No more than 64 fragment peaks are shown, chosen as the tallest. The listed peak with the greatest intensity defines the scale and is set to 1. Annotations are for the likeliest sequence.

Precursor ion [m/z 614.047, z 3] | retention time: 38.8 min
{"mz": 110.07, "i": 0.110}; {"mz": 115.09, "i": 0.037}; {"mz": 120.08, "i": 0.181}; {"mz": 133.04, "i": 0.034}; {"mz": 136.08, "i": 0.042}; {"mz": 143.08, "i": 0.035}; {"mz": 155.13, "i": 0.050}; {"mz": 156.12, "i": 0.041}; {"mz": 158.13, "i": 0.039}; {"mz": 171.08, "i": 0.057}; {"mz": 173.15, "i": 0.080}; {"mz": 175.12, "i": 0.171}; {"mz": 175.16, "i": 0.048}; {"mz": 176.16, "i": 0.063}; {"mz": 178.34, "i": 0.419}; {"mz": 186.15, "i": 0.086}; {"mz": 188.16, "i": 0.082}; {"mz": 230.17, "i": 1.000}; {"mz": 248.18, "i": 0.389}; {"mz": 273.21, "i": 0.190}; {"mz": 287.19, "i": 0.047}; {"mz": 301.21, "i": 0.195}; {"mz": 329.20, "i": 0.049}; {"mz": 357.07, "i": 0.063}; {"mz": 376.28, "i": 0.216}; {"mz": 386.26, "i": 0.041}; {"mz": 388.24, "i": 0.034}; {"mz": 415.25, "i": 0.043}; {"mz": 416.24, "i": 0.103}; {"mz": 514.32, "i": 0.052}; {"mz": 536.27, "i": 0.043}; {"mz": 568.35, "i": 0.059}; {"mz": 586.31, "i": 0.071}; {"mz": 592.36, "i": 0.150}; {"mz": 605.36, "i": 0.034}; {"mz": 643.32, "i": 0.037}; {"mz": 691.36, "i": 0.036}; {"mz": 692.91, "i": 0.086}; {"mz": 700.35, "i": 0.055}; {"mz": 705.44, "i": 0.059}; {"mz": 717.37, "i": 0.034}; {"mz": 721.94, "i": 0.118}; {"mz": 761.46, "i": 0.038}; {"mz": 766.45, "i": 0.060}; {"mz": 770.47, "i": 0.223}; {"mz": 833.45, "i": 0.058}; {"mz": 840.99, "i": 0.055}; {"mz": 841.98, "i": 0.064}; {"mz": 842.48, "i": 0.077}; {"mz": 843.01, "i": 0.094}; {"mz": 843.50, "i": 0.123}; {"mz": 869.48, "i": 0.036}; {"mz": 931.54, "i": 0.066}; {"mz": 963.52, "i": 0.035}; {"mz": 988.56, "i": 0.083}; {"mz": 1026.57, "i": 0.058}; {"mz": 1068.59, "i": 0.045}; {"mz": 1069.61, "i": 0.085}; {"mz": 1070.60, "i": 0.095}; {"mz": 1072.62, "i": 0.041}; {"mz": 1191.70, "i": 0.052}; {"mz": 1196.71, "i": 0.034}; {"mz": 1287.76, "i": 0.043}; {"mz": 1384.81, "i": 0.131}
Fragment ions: {"y(1)+": 376.28, "y(3)+": 592.36, "y(4)+": 705.44, "y(6)+": 931.54, "y(7)+": 988.56, "y(9)++": 721.94, "y(10)++": 770.47, "b(1)+": 301.21, "b(7)++": 568.35, "y(10)-H2O++": 761.46, "a(1)+": 273.21, "cleaved tag": 230.17}
Candidate peptides: {"[+229.1629]-APPK[+229.1629]GPEISEK[+229.1629]": 0.99}
Molecular formula: C75[13C]12H145N16[15N]3O23
Calculated mass: 1839.1074 Da
Share of listed intensity explained: 38%
Bond coverage: 7 of 10
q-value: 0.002
Observed mass: 1839.119 Da

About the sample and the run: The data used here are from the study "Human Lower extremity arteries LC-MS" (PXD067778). Organism(s): Homo sapiens. Enzyme used for proteolysis: trypsin. MS/MS on TripleTOF 5600, fragmentation by HCD.